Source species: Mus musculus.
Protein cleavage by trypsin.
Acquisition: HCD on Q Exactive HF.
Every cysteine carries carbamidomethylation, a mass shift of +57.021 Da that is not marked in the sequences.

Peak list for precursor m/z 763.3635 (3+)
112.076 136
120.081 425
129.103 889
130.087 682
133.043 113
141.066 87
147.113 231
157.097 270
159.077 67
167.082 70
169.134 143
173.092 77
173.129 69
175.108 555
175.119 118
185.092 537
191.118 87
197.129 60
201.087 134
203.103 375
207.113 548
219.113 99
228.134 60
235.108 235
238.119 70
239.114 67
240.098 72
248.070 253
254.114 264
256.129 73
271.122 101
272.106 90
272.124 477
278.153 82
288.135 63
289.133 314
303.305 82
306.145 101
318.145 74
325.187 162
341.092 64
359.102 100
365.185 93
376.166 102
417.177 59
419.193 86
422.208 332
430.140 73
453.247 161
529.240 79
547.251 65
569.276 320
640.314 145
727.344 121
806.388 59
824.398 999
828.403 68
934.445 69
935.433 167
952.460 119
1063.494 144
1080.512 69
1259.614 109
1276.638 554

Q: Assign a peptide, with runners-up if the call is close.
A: TTSFAESCKPVQQPSAFGSMK
Probability correct: 99%

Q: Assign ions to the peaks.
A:
147.11	y1
278.15	y2
365.19	y3
422.21	y4
569.28	y5
640.31	y6
727.34	y7
824.40	y8
952.46	y9
1080.51	y10
1276.64	y12
203.10	b2
129.10	y1-H2O
130.09	y1-NH3
806.39	y8-H2O
934.45	y9-H2O
935.43	y9-NH3
1063.49	y10-NH3
1259.61	y12-NH3
185.09	b2-H2O
272.12	b3-H2O
419.19	b4-H2O
175.11	a2
141.07	SA-H2O internal
159.08	SA internal
169.13	PV-CO internal
173.09	AE-CO internal
191.12	FA-CO internal
197.13	PV internal
201.09	AE internal
207.11	SF-CO internal
219.11	FA internal
228.13	VQ internal
235.11	SF internal
238.12	PSA-H2O internal
248.07	SC internal
256.13	PSA internal
288.14	SFA-H2O internal
289.13	CK internal
306.15	SFA internal
325.19	PVQ internal
376.17	SCK internal
453.25	PVQQ internal
547.25	PSAFGS internal
120.08	imm. F
133.04	imm. C(cam)

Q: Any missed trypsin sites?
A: No.

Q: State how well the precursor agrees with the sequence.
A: The calculated m/z comes out at 763.3610, for an error of +3.2 ppm.

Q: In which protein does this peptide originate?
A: Glycogen synthase kinase-3 beta (Gsk3b, Q9WV60), residues 7 to 27.

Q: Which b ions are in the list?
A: b2.